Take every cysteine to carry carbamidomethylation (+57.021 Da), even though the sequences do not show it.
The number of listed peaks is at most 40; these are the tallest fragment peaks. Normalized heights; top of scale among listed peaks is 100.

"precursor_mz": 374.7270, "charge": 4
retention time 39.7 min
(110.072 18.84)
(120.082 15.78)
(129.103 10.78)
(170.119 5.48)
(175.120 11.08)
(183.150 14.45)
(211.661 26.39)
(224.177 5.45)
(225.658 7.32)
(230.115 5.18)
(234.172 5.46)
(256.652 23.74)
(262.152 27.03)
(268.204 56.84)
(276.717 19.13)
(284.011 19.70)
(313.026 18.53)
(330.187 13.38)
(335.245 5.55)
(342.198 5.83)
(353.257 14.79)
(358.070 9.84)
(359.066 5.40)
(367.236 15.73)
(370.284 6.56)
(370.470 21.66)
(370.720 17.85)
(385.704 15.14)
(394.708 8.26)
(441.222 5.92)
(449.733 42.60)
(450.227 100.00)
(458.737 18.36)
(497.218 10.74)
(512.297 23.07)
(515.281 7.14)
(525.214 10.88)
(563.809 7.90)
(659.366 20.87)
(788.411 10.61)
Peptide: KKLPIQEFHLSR
Match confidence: 99%
Modified residues: none
Mass error: +7.9 ppm
Explained intensity: 65%
Protein match: Flap endonuclease 1 (FEN1, P39748)
Position in protein: 200-211
Organism: Homo sapiens
Observed mass: 1494.879 Da
Stretches of unproven order: H9-L10
Assigned peaks:
m/z 110.072: imm H
m/z 120.082: imm F
m/z 129.103: b2++
m/z 175.120: y1
m/z 225.658: b4-NH3++
m/z 234.172: b4++
m/z 256.652: y4++
m/z 262.152: y2
m/z 330.187: y5++
m/z 353.257: b3-NH3
m/z 370.284: b3
m/z 370.470: prec-NH3++++
m/z 370.720: prec-NH3++++ isotope
m/z 385.704: y6-H2O++
m/z 394.708: y6++
m/z 449.733: y7-H2O++
m/z 450.227: y7-NH3++
m/z 458.737: y7++
m/z 512.297: y4
m/z 515.281: y8++
m/z 563.809: y9++
m/z 659.366: y5
m/z 788.411: y6

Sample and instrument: Source species: Homo sapiens. Note that fragmentation was by HCD.